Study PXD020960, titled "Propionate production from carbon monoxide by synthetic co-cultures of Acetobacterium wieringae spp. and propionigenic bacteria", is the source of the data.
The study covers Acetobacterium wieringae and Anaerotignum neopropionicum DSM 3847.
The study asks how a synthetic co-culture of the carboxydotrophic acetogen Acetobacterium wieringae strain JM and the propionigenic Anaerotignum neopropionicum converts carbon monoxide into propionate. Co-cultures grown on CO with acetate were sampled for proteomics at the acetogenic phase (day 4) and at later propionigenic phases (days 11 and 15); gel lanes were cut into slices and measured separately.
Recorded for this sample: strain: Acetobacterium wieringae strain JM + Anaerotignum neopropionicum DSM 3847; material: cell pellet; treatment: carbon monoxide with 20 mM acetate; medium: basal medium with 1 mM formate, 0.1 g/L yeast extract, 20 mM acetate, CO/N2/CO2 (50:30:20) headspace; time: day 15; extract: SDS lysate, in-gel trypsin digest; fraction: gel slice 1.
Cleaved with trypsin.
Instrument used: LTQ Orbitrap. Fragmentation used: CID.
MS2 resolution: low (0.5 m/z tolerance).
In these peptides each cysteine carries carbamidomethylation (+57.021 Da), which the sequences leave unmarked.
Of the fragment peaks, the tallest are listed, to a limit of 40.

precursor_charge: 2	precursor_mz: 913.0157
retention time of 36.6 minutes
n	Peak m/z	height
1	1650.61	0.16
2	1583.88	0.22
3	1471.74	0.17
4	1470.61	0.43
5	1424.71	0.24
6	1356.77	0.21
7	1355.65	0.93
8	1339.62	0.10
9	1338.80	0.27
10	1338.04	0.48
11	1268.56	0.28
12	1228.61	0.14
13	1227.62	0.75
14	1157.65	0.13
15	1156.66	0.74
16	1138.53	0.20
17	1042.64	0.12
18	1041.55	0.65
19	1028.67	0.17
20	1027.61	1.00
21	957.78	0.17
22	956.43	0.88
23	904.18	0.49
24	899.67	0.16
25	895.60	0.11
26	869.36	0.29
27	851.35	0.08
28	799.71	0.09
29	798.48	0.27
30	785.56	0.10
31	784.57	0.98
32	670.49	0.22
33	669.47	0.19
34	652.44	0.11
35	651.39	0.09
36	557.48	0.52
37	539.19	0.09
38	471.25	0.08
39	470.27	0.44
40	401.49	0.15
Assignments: 401.49 -> y3 +LLR | 557.48 -> y5 +GV | 670.49 -> y6 +I | 784.57 -> y7 +N | 899.67 -> y8 +D | 956.43 -> y9 +G | 1027.61 -> y10 +A | 1156.66 -> y11 +E | 1227.62 -> y12 +A | 1355.65 -> y13 +Q | 1470.61 -> y14 +D | 1583.88 -> y15 +L | 470.27 -> b4 | 669.47 -> b6 +QA | 798.48 -> b7 +E | 869.36 -> b8 +A | 1041.55 -> b10 +GD | 1268.56 -> b12 +NI | 1424.71 -> b14 +GV | 651.39 -> b6-H2O | 851.35 -> b8-H2O | 1138.53 -> b11-NH3 | 652.44 -> b6-NH3 or y6-H2O | 904.18 -> parent-H2O²⁺ | 471.25 -> b4+i | 785.56 -> y7+i | 1028.67 -> y10+i | 1042.64 -> b10+i | 1157.65 -> y11+i | 1228.61 -> y12+i | 1356.77 -> y13+i | 1471.74 -> y14+i
Candidate: KLLDQAEAGDNIGVLLR [99%]
Modifications: none | Elemental formula: C79H137N23O26 | Matched intensity: 89% | Cleavages seen: 12 of 16 | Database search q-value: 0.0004 | Neutral mass: 1824.017 Da | Order not fixed by the main ion series: K1-L2, G13-V14, L15-R17